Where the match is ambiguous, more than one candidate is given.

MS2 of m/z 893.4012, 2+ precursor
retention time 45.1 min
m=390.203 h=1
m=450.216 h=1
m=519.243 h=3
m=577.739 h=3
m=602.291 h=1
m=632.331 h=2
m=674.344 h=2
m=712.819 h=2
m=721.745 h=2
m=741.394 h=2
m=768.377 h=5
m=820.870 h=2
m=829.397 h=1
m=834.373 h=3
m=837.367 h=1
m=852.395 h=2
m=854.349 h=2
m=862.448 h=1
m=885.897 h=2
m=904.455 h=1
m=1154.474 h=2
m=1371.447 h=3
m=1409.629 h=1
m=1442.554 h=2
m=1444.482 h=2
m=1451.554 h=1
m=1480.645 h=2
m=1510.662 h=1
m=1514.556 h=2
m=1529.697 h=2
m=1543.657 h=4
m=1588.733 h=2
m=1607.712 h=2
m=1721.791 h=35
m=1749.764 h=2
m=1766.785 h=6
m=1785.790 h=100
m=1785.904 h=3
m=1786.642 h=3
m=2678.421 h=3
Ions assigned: y(3) +M(+15.99)QR = 450.216 | y(6) +QEM(+15.99) = 854.349 | y(8) +HY = 1154.474 | y(8)^2 = 577.739 | y(11) +FEL = 1543.657 | b(3) +IEF = 390.203 | b(4) +E = 519.243 | b(5) +L = 632.331 | prec = 1785.790
Match: IEFELHYQEM(+15.99)M(+15.99)QR
Confidence: 90%
Modified residues: oxidation on M10 and oxidation on M11
Theoretical neutral mass: 1784.7862 Da
Error: +0.9 ppm
Backbone bonds with an ion: 6 of 12
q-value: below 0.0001
Observed mass: 1784.788 Da

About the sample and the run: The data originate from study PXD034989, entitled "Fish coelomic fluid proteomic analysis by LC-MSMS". Proteins were digested with trypsin. The mass spectrometer was timsTOF Pro.